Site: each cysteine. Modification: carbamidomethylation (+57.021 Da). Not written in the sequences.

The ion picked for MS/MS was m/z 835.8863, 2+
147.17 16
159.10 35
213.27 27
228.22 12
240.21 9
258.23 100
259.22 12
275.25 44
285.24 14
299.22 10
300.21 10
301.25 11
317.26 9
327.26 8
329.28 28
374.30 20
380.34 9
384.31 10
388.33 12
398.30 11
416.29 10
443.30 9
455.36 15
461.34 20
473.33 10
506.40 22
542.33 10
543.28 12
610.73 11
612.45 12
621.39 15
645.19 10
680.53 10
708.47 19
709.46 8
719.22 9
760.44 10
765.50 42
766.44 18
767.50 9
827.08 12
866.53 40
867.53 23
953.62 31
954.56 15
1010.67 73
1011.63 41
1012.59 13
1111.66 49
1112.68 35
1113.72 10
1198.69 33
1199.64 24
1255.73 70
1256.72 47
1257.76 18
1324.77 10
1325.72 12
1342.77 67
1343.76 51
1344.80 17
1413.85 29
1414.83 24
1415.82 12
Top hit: TGVASGSTGSTGSCSVGAK
How sure: almost certain, 99%
Could also be: none found
Formula: C64H111N21O29S
Calculated monoisotopic mass: 1669.7577 Da
Mass error: +0.2 ppm
Bond coverage: 16 of 18
Organism: Homo sapiens
Peptide ends: one end was not made by the enzyme
Residues whose order the peaks leave open: T1-G2, G17-A18
Identified fragments: 147.17: y1+ | 159.10: b2+ | 240.21: b3-H2O+ | 258.23: b3+ | 275.25: y3+ | 301.25: a4+ | 329.28: b4+ | 374.30: y4+ | 388.33: a5+ | 398.30: b5-H2O+ | 416.29: b5+ | 443.30: y5-H2O+ | 455.36: b6-H2O+ | 461.34: y5+ | 473.33: b6+ | 542.33: b7-H2O+ | 621.39: y6+ | 708.47: y7+ | 709.46: y7+ isotope | 765.50: y8+ | 766.44: y8+ isotope | 827.08: parent-H2O++ | 866.53: y9+ | 867.53: y9+ isotope | 953.62: y10+ | 954.56: y10+ isotope | 1010.67: y11+ | 1011.63: y11+ isotope | 1111.66: y12+ | 1112.68: y12+ isotope | 1198.69: y13+ | 1199.64: y13+ isotope | 1255.73: y14+ | 1256.72: y14+ isotope | 1325.72: y15-NH3+ | 1342.77: y15+ | 1343.76: y15+ isotope | 1413.85: y16+ | 1414.83: y16+ isotope

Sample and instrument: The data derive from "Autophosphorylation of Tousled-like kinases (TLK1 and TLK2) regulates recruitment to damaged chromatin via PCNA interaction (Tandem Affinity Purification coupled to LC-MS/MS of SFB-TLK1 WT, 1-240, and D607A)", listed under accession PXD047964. The sample under study is from Homo sapiens. Recorded for this sample: strain: HEK293T; material: cells; treatment: tandem affinity purification with SFB-TLK1 bait; extract: streptavidin and S-protein affinity purified complexes. Proteins were digested with trypsin. The mass spectrometer was Orbitrap Fusion Lumos. MS2 resolution: low (0.5 m/z tolerance).